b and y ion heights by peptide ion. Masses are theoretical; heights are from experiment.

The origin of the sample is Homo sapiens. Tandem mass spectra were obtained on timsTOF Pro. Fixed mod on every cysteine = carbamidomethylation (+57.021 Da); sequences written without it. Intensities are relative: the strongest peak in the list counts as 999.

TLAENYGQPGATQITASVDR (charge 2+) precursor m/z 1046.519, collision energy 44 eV
476.246: 910 = y4, 529.262: 651 = b5, 648.331: 444 = y6, 692.325: 540 = b6, 749.346: 459 = b7,
761.415: 614 = y7, 877.405: 999 = b8, 889.474: 422 = y8, 990.521: 777 = y9, 1118.580: 444 = y11,
1203.564: 74 = b12, 1215.633: 222 = y12, 1343.691: 481 = y13, 1400.713: 533 = y14

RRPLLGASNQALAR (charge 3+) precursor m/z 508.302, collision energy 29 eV
246.156: 571 = y2, 313.210: 300 = b2, 318.719: 315 = b5++, 347.230: 394 = b6++, 359.240: 566 = y3,
426.264: 571 = b8++, 430.277: 999 = y4, 483.286: 699 = b9++, 523.346: 433 = b4, 547.315: 463 = b10++,
558.336: 217 = y5, 582.833: 586 = b11++, 605.849: 576 = y12++, 636.430: 344 = b5, 639.375: 423 = b12++,
672.379: 689 = y6, 674.894: 650 = b13++, 683.899: 561 = y13++, 759.411: 399 = y7, 764.489: 502 = b7,
830.448: 310 = y8, 851.521: 645 = b8, 887.469: 551 = y9, 965.564: 374 = b9, 1000.553: 226 = y10,
1113.637: 241 = y11, 1164.660: 379 = b11, 1210.690: 344 = y12

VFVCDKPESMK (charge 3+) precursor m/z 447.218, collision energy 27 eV
365.185: 124 = y3, 494.228: 412 = y4, 497.720: 819 = y8++, 547.254: 587 = y9++, 591.281: 999 = y5,
620.789: 367 = y10++, 719.376: 435 = y6, 834.403: 485 = y7, 994.433: 254 = y8

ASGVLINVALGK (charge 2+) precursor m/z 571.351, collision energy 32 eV
388.255: 509 = y4, 487.324: 528 = y5, 601.367: 999 = y6, 714.451: 763 = y7, 754.446: 537 = b8,
827.535: 386 = y8, 983.625: 405 = y10